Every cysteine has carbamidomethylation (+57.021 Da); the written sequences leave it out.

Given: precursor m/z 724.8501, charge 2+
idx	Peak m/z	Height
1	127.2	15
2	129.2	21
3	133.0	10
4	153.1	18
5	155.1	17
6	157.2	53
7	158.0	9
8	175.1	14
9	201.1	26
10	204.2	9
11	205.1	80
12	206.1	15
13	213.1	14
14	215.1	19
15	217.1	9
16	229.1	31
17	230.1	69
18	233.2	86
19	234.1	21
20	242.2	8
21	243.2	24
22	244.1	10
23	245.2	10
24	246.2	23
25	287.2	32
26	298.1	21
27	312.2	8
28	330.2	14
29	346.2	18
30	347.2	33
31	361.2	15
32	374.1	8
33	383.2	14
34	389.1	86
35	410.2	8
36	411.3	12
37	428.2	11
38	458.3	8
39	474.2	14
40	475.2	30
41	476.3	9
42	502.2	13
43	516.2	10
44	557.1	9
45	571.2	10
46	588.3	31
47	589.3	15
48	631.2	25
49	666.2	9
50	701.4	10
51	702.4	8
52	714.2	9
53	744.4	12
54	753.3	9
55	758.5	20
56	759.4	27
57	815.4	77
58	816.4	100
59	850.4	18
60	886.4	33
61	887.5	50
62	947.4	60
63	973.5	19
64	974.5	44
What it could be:
1. PMCIPPSYADLGK (80%)
2. anything else (20%)
Precursor neutral mass: 1447.686 Da
Fragment ions:
mz,ion
204.2,y(2) +GK
666.2,y(6)
753.3,y(7) +S
850.4,y(8) +P
947.4,y(9) +P
229.1,b(2) +PM
389.1,b(3) +C
502.2,b(4) +I
129.2,y(1)-H2O
201.1,a(2)
361.2,a(3)
571.2,a(5)
474.2,a(4) or y(9)²⁺

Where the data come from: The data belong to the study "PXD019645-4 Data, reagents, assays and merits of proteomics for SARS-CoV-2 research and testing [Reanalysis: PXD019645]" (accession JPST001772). Digest: trypsin. Data acquired on Orbitrap Fusion Lumos. MS2 resolution: low (0.5 m/z tolerance).